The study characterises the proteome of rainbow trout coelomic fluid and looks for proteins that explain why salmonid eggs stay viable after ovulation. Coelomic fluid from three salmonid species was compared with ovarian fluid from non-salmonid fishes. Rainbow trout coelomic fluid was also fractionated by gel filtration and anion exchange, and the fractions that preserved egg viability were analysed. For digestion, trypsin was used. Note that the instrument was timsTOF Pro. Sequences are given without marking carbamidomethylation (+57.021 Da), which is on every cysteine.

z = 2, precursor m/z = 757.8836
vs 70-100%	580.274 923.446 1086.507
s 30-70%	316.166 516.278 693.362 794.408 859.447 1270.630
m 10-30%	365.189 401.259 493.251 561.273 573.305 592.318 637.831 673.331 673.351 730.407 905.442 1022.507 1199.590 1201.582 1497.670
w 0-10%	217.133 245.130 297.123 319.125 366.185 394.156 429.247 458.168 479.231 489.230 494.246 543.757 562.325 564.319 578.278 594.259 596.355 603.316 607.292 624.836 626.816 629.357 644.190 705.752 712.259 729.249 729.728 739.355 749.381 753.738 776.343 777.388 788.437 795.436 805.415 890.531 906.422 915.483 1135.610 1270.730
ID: LMALYETISQAM[+15.9949]K (99%)
Molecular formula: C66H111N15O21S2; Theoretical neutral mass: 1513.7520 Da; Intensity explained: 75%; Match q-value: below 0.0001; Precursor neutral mass: 1513.753 Da; Order taken from the database: L1-M2, A11-K13
Identified fragments: 365.189 [y3]; 493.251 [y4]; 580.274 [y5]; 693.362 [y6]; 794.408 [y7]; 923.446 [y8]; 1086.507 [y9]; 543.757 [y9++]; 1199.590 [y10]; 1270.630 [y11]; 245.130 [b2]; 316.166 [b3]; 429.247 [b4]; 592.318 [b5]; 1022.507 [b9]; 516.278 [y5-CH4SO]; 629.357 [y6-CH4SO]; 730.407 [y7-CH4SO]; 777.388 [y7-NH3]; 859.447 [y8-CH4SO]; 905.442 [y8-H2O]; 906.422 [y8-NH3]; 626.816 [y11-H2O++]; 217.133 [a2]; 401.259 [a4]; 564.319 [a5]; 749.381 [p-NH3++]; 394.156 [int YET]; 479.231 [int MALY]